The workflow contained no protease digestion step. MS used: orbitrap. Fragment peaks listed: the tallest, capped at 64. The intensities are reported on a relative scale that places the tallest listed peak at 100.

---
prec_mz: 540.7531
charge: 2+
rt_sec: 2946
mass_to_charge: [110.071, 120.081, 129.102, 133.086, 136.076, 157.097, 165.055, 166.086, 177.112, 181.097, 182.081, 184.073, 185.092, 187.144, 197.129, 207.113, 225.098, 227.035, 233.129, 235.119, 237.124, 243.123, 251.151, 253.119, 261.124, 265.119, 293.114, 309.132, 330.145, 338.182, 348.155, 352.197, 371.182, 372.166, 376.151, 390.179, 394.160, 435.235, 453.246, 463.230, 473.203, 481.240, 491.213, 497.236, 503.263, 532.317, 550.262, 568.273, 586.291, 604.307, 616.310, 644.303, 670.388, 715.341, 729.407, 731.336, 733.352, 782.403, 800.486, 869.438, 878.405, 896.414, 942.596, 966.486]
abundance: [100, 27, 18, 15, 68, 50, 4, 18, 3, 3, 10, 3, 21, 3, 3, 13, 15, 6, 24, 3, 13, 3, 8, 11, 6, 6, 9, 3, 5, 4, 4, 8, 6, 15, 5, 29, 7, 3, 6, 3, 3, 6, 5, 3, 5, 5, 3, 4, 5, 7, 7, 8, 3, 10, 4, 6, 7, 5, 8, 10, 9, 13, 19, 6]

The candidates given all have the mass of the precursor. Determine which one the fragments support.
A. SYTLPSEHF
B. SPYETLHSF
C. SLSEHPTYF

B, SPYETLHSF. Matching the b and y ions to the spectrum gives 2 for A, 10 for B and 2 for C.

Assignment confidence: 99%
Identified fragments: y1 +F at 166.09 | y2 +S at 253.12 | y3 +H at 390.18 | y4 +L at 503.26 | y5 +T at 604.31 | y6 +E at 733.35 | y7 +Y at 896.41 | y8^2+ +P at 497.24 | b2 +SP at 185.09 | b3 +Y at 348.16 | y3-H2O at 372.17 | y6-H2O at 715.34 | y7-H2O at 878.41 | b3-H2O at 330.15 | a2 at 157.10 | internal HS at 225.10 | internal PY-CO at 233.13 | internal LH at 251.15 | internal PY at 261.12 | internal YE-CO at 265.12 | internal YE at 293.11 | internal LHS at 338.18 | internal TLH at 352.20 | internal YET-H2O at 376.15 | internal YET at 394.16 | internal ETLH at 481.24 | internal PYET at 491.21 | immonium H at 110.07 | immonium F at 120.08 | immonium Y at 136.08